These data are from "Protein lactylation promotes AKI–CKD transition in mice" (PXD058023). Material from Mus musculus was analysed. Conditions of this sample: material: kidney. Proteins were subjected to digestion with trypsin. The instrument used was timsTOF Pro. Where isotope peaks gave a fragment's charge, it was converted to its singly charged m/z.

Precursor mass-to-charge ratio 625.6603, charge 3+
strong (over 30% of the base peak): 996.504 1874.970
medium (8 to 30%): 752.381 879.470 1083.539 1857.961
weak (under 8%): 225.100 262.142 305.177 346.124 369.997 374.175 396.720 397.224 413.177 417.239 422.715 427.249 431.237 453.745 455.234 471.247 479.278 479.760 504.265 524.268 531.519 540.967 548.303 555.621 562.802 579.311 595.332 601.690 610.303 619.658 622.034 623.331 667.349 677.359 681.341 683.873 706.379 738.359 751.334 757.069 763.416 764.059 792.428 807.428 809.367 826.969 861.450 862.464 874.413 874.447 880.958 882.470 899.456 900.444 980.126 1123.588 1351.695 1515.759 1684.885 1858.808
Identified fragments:
262.142,y2 +DK
524.268,y4 +YV
623.331,y5 +V
752.381,y6 +E
899.456,y7 +F
996.504,y8 +P
1083.539,y9 +S
792.428,b7
396.720,b7²⁺
879.470,b8 +S
1123.588,b10 +PF
1351.695,b12 +EV
807.428,b14²⁺ +YV
861.450,b8-H2O
431.237,b8-H2O²⁺
479.760,b9-H2O²⁺
667.349,b12-H2O²⁺
619.658,prec-H2O³⁺
1874.970,prec
Interpretation: AGQHIAK[hydroxyisobutyryl]SPFEVYVDK - 0.40 or anything else - 0.60